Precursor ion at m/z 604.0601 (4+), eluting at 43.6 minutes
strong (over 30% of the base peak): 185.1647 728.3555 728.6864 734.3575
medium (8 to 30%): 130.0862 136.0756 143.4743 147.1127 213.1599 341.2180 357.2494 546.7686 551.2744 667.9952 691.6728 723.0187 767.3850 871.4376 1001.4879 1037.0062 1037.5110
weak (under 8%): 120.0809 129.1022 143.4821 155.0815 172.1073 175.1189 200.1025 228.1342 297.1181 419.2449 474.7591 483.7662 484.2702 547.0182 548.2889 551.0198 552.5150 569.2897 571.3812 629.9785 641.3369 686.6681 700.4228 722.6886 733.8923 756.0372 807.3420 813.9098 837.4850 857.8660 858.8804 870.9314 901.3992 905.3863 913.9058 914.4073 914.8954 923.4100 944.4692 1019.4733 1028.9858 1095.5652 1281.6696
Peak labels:
- 147.11: y1
- 357.25: y3
- 571.38: y5
- 700.42: y6
- 837.49: y7
- 419.24: y7^2
- 483.77: y8^2
- 1095.57: y9
- 548.29: y9^2
- 1281.67: y11
- 641.34: y11^2
- 733.89: y12^2
- 813.91: y13^2
- 870.93: y14^2
- 944.47: y15^2
- 629.98: y15^3
- 1001.49: y16^2
- 668.00: y16^3
- 1037.01: y17^2
- 691.67: y17^3
- 734.36: y18^3
- 551.02: y18^4
- 767.39: y19^3
- 213.16: b2
- 341.22: b3
- 1028.99: b17^2
- 129.10: y1-H2O
- 130.09: y1-NH3
- 474.76: y8-H2O^2
- 185.16: a2
- 172.11: int QA-CO
- 200.10: int QA
- 228.13: int VQ
- 120.08: F immonium
- 484.27: y8^2 M+1
- 551.27: y18^4 M+1
- 871.44: y14^2 M+1
- 1037.51: y17^2 M+1
Best candidate: IVQANFNC(+57.02)K(+57.02)SVEEHETLPLK - 0.90
PTMs: carbamidomethylation on C8 and carbamidomethylation on K9; Error: +0.2 ppm; Share of listed intensity explained: 59%; Cleavages seen: 16 of 19; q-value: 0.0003; Protein's organism: Caenorhabditis elegans; Precursor neutral mass: 2412.211 Da; Stretches of unproven order: S10-V11, T16-L17, P18-L19

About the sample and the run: Sample: Caenorhabditis elegans. Digestion enzyme: trypsin. Instrument = Orbitrap Ascend.